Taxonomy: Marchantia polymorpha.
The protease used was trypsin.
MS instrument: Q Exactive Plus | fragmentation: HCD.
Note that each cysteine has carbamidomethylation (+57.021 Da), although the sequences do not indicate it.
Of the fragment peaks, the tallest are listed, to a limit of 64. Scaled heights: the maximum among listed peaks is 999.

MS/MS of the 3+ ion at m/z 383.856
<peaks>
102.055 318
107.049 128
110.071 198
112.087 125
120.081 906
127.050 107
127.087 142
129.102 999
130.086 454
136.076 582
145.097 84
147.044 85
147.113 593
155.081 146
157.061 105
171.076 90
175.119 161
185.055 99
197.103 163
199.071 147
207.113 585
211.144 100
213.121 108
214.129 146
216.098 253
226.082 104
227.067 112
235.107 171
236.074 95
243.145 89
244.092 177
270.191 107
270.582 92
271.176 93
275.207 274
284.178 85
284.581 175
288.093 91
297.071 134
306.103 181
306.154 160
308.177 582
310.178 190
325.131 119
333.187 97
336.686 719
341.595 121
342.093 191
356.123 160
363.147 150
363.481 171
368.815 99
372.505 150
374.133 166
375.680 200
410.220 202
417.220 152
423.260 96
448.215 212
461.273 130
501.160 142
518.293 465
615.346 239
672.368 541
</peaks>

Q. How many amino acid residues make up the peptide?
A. Its length is 11 residues.

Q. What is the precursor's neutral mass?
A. Neutral mass = 3 × (m/z − 1.00728) = 1148.546 Da.

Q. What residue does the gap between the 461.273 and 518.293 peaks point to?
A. The peaks are 57.020 apart, matching glycine (G) with residue mass 57.021.

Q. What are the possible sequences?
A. NESFGPGGEKK, secure, 99%

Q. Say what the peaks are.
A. 102.055 E immonium, 120.081 F immonium, 127.087 internal GP-CO, 129.102 y1-H2O+, 130.086 y1-NH3+, 147.113 y1+, 155.081 internal GP, 207.113 internal SF-CO, 216.098 a2+, 226.082 b2-H2O+, 227.067 b2-NH3+, 235.107 internal SF, 244.092 b2+, 275.207 y2+, 308.177 y6++, 336.686 y7++, 410.220 y8++, 461.273 y4+, 518.293 y5+, 615.346 y6+, 672.368 y7+

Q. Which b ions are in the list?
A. b2.

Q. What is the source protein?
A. 30S ribosomal protein S21, chloroplastic (AXG93_3857s1320, A0A176W3B7), residues 154 to 164; it is shared, with other genes numbering 1.

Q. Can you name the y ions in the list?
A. y1, y2, y4, y5, y6, y7 and y8.